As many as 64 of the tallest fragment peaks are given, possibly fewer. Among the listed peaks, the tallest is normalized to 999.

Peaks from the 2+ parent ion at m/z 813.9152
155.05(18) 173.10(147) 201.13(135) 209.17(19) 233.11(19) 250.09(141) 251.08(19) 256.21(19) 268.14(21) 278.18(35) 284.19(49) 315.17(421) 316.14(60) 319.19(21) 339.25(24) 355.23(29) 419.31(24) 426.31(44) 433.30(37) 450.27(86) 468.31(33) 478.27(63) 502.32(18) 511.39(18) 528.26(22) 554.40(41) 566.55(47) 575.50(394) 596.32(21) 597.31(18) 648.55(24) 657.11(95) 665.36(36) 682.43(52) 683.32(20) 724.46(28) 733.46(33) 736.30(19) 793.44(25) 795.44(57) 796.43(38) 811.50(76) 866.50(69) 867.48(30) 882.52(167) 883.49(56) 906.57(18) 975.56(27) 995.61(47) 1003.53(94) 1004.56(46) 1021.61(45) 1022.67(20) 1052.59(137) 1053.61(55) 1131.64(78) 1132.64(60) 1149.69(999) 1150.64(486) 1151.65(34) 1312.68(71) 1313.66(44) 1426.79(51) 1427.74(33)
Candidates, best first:
- SINYPGLAEQQAAHK - 99%
Formula: C71H111N21O23 | Cleavages seen: 12 of 14 | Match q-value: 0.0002 | Measured neutral mass: 1625.816 Da | Order not shown by the fragments: S1-I2, H14-K15
Identified fragments: y2 = 284.19; y3 = 355.23; y4 = 426.31; y5 = 554.40; y6 = 682.43; y7 = 811.50; y8 = 882.52; y9 = 995.61; y10 = 1052.59; y11 = 1149.69; y11++ = 575.50; y12 = 1312.68; y12++ = 657.11; y13 = 1426.79; b2 = 201.13; b3 = 315.17; b4 = 478.27; y6-NH3 = 665.36; y7-H2O = 793.44; y11-H2O = 1131.64; a2 = 173.10; a4 = 450.27; y6 iso1 = 683.32; y8 iso1 = 883.49; y10 iso1 = 1053.61; y11 iso1 = 1150.64; y12 iso1 = 1313.66; y13 iso1 = 1427.74

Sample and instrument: The sample: organism: enrichment culture (Acetobacterium wieringae and Comamonas sp.); material: cells; medium: H2/bicarbonate minimal medium; treatment: isoprene; time: 10 days. Digestion enzyme: trypsin. Fragmentation by HCD; spectra measured on Orbitrap Fusion Lumos. Expect fragment mass errors of up to 0.5 m/z.